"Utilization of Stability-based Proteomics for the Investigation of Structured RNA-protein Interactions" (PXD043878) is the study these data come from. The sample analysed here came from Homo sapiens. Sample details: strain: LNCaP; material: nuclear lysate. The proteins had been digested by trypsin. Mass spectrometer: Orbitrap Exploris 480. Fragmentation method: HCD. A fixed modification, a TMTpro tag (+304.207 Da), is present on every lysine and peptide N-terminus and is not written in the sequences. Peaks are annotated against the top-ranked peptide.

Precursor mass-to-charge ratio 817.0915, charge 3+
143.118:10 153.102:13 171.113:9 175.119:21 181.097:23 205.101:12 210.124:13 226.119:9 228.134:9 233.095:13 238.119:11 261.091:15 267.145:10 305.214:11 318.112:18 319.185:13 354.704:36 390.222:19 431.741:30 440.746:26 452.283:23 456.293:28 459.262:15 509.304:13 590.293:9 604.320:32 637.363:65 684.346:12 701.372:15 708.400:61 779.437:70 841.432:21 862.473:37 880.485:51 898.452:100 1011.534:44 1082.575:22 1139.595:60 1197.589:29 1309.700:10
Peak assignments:
- 175.119: y1
- 604.320: y5
- 701.372: y6
- 841.432: y8
- 898.452: y9
- 1082.575: y11
- 1139.595: y12
- 1309.700: y14
- 452.283: b1
- 509.304: b2
- 637.363: b3
- 708.400: b4
- 779.437: b5
- 880.485: b6
- 1011.534: b7
- 1197.589: b9
- 684.346: y6-NH3
- 862.473: b6-H2O
- 143.118: internal-GI-CO
- 153.102: internal-T(-18.01)P-CO
- 171.113: internal-GI
- 181.097: internal-T(-18.01)P
- 205.101: internal-TM-CO
- 228.134: internal-GIG
- 233.095: internal-TM
- 238.119: internal-GT(-18.01)P
- 261.091: internal-ME
- 318.112: internal-MEG
- 305.214: tag ion
Candidates: {"FGQAATMEGIGAIGGT(-18.01)PPAFNR": "85%", "other": "15%"}
Modifications: dehydration on T16
Formula: C103[13C]7H170N28[15N]2O31S
Calculated monoisotopic mass: 2448.2545 Da
Precursor error: -0.7 ppm
Intensity explained: 80%
Cleavages seen: 16 of 21
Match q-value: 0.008
Protein match: Non-POU domain-containing octamer-binding protein (NONO, Q15233)
Protein's organism: Homo sapiens
Neutral mass: 2448.253 Da
Stretches of unproven order: A12-I13, G15-T16, P18-N21